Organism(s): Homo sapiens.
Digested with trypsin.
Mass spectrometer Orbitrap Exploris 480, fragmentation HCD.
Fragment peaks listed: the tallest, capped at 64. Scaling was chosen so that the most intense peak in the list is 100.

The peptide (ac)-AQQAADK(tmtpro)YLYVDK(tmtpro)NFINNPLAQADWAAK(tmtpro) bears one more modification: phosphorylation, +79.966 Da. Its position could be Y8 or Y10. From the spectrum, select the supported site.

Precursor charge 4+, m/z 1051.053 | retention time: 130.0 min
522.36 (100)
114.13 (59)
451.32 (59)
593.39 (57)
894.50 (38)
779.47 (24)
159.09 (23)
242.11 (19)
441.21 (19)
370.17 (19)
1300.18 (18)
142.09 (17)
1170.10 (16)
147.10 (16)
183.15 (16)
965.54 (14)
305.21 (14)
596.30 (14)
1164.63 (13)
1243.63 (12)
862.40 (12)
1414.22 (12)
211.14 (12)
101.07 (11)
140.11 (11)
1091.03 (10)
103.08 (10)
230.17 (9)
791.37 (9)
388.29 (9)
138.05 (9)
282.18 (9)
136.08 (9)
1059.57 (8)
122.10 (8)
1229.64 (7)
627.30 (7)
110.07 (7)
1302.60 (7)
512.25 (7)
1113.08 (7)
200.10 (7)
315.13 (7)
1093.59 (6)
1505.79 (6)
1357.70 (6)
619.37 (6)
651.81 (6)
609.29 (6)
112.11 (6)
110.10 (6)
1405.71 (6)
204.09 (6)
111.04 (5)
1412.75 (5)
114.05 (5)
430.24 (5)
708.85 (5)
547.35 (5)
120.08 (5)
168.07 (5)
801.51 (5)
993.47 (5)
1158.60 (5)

The peptide is (ac)-AQQAADK(tmtpro)Y(ph)LYVDK(tmtpro)NFINNPLAQADWAAK(tmtpro), with the modification on Y8. Putting the modification on Y8 matches b8^2+ at 651.81 and b8 at 1302.60; putting it on Y10 does not.

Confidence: almost certain, 98%
Peak annotations:
imm(Q): 101.07
b1: 114.05
imm(F): 120.08
imm(Y): 136.08
imm(W): 159.09
PL-CO internal: 183.15
QA internal: 200.10
PL internal: 211.14
b2: 242.11
PLA internal: 282.18
tag ion: 305.21
QAD internal: 315.13
b3: 370.17
b4: 441.21
y1: 451.32
b5: 512.25
y2: 522.36
K(tmtpro)N internal: 547.35
y3: 593.39
PLAQAD internal: 596.30
ADK(tmtpro) internal: 619.37
b8^2+: 651.81
y4: 779.47
DK(tmtpro)Y(ph) internal: 791.37
ADK(tmtpro)Y(ph) internal: 862.40
y5: 894.50
y6: 965.54
b7: 1059.57
y7: 1093.59
b13^2+: 1113.08
y8: 1164.63
b14^2+: 1170.10
b15^2+: 1243.63
b16^2+: 1300.18
b8: 1302.60
b18-NH3^2+: 1405.71
b18^2+: 1414.22